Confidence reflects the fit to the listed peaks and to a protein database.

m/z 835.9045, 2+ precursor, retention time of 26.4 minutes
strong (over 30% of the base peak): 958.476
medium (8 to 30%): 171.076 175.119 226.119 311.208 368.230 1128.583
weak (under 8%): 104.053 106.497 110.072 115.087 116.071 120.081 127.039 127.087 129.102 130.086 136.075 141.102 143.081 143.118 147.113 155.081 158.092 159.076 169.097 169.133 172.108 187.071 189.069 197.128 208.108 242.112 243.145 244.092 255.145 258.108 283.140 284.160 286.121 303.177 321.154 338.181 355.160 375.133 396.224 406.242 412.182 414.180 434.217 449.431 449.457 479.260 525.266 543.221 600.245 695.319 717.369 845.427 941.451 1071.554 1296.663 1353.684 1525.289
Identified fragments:
Imm-M	104.053
int GP-CO	127.087
int PA-CO	141.102
int P[Oxidation]G-CO	143.081
int GP	155.081
y1-NH3+	158.092
a2+	159.076
int PA	169.097
int P[Oxidation]G	171.076
y1+	175.119
b2+	187.071
int MG	189.069
int GPA	226.119
int P[Oxidation]GA	242.112
int GPAG	283.140
int GIP[Oxidation]	284.160
int MGP	286.121
y3+	303.177
int P[Oxidation]GAP[Oxidation]	355.160
b4+	375.133
int P[Oxidation]GAP[Oxidation]G	412.182
y4+	434.217
int P[Oxidation]GAP[Oxidation]GL	525.266
b6+	543.221
b7+	600.245
b8-H2O+	695.319
y7+	717.369
y9+	845.427
y10-NH3+	941.451
y10+	958.476
y11+	1071.554
y12+	1128.583
y14+	1296.663
y15+	1353.684
Top candidate: GEMGPAGIP[Oxidation]GAP[Oxidation]GLMGAR (prob. 75%)
Observed mass: 1669.794 Da

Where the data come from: Species: Homo sapiens. Protease for the digest: trypsin. The spectra were recorded on Q Exactive.